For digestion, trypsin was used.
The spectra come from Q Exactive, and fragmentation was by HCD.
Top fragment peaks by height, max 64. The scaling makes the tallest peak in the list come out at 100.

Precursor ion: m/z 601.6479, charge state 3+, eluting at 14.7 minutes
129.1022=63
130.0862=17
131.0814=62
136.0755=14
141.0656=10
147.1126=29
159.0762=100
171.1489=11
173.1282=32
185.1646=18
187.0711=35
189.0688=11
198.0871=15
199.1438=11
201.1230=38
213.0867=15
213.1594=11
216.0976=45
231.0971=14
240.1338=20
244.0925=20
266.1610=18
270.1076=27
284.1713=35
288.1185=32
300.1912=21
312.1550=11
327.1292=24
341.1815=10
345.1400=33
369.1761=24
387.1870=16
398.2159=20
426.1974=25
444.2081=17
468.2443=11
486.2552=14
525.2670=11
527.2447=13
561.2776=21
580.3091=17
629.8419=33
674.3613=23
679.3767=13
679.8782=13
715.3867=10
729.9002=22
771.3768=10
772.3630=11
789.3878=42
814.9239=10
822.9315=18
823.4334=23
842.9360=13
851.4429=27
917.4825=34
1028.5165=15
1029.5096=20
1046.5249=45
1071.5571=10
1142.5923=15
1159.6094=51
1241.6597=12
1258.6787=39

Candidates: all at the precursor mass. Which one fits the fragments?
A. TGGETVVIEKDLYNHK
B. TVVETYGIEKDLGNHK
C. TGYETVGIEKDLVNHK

A
b and y ions matched: 19 for A, 6 for B and 6 for C.

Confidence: 99%
Fragment ions: 129.1022 y1-H2O, 130.0862 y1-NH3, 131.0814 a2, 136.0755 imm(Y), 141.0656 b2-H2O, 147.1126 y1, 159.0762 b2, 171.1489 int. VV-CO, 173.1282 int. TV-CO, 185.1646 int. VI-CO, 187.0711 int. GE, 198.0871 b3-H2O, 199.1438 int. VV, 201.1230 int. TV, 213.0867 int. ET-H2O, 213.1594 int. VI, 216.0976 b3, 231.0971 int. ET, 244.0925 int. GGE, 266.1610 y2-H2O, 270.1076 int. GET-H2O, 284.1713 y2, 288.1185 int. GET, 300.1912 int. TVV, 327.1292 b4-H2O, 345.1400 b4, 387.1870 int. GETV, 398.2159 y3, 486.2552 int. IEKD, 527.2447 b6-H2O, 561.2776 y4, 580.3091 y9++, 629.8419 y10++, 674.3613 y5, 679.3767 y11++, 679.8782 y11++ 13C, 729.9002 y12++, 771.3768 y6-H2O, 772.3630 y6-NH3, 789.3878 y6, 822.9315 y14++, 823.4334 y14++ 13C, 842.9360 y15-NH3++, 851.4429 y15++, 917.4825 y7, 1028.5165 y8-H2O, 1046.5249 y8, 1142.5923 y9-NH3, 1159.6094 y9, 1241.6597 y10-NH3, 1258.6787 y10